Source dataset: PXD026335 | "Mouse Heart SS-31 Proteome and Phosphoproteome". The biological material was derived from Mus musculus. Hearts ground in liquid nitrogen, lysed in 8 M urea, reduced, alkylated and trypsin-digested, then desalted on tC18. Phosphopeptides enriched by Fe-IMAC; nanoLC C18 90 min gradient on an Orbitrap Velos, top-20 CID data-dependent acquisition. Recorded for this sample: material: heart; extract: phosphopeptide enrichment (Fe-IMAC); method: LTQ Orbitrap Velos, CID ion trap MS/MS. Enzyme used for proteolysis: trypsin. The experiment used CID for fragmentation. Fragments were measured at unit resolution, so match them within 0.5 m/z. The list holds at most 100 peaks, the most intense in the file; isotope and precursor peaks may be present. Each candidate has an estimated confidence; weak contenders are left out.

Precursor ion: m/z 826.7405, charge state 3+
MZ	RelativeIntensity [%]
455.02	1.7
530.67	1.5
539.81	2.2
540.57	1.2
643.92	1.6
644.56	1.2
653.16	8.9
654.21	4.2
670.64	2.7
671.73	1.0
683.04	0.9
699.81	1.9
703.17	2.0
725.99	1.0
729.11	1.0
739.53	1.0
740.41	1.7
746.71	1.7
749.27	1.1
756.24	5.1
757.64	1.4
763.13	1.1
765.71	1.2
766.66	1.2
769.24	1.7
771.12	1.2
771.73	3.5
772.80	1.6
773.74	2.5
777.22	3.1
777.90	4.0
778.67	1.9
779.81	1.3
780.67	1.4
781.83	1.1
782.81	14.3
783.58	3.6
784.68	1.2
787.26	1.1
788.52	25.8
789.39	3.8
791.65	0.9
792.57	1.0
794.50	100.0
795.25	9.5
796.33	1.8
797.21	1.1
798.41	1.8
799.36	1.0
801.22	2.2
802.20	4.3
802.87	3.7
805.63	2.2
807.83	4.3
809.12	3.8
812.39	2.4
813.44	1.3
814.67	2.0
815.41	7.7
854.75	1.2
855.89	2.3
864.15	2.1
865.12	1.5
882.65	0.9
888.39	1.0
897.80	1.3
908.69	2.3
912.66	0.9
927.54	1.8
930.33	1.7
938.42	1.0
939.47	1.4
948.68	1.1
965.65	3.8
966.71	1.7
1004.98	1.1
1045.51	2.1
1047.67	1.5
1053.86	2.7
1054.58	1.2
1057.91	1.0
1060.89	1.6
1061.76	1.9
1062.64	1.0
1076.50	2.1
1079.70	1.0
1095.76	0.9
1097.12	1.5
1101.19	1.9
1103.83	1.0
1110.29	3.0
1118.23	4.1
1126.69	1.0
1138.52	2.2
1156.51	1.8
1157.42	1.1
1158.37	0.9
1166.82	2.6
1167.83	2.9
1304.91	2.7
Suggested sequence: DQQRGS(ph)FSSTPELGHTSPLLLK (confidence 0.65) or DQQRGSFS(ph)STPELGHTSPLLLK (confidence 0.20) or DQQRGSFSS(ph)TPELGHTSPLLLK (confidence 0.10)
Protein's organism: Mus musculus; Precursor neutral mass: 2477.200 Da
Ion assignments (first sequence): y6 at 670.64, y7 at 771.73, y8 at 908.69, y9 at 965.65, y12 at 1304.91, y12 2+ at 653.16, y16 2+ at 864.15, y21 3+ at 788.52, b20 2+ at 1110.29, b21 2+ at 1166.82, b10-H3PO4 at 1076.50, b15-H3PO4 2+ at 805.63, prec-H3PO4 3+ at 794.50, y6 isotope at 671.73, y7 isotope at 772.80, y9 isotope at 966.71